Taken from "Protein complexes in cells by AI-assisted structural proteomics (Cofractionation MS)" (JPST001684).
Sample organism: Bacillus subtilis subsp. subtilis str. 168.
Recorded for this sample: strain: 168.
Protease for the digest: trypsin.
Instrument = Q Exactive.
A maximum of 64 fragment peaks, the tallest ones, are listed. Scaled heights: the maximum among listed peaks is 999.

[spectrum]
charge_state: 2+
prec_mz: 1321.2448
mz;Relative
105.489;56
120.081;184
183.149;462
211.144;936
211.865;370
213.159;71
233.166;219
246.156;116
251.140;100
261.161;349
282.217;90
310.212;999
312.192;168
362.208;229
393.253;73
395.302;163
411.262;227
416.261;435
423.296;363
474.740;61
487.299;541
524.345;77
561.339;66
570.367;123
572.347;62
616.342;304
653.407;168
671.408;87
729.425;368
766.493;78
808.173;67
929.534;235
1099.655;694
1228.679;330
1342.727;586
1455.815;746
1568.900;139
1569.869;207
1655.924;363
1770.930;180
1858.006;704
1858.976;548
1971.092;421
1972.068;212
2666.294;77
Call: FLTPLVISDSLLNEGLSILEAGLRA (0.99)
Modifications: none
Molecular formula: C120H201N29O37
Monoisotopic mass: 2640.4738 Da
Bonds covered: 18 of 24
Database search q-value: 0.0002
Observed mass: 2640.475 Da
Stretches of unproven order: F1-L2, P4-L5, G15-L16, S17-I18, G22-L23, R24-A25
Fragment annotation:
120.081: imm(F)
183.149: int PL-CO
211.144: int PL
213.159: int LV
233.166: a_2
246.156: y_2
261.161: b_2
310.212: int PLV
312.192: int LTP
362.208: b_3
411.262: int TPLV
416.261: y_4
423.296: int PLVI
487.299: y_5
572.347: b_5
616.342: y_6
653.407: b_6-H2O
671.408: b_6
729.425: y_7
766.493: b_7-H2O
929.534: y_9
1099.655: y_11
1228.679: y_12
1342.727: y_13
1455.815: y_14
1568.900: y_15
1655.924: y_16
1770.930: y_17
1858.006: y_18
1971.092: y_19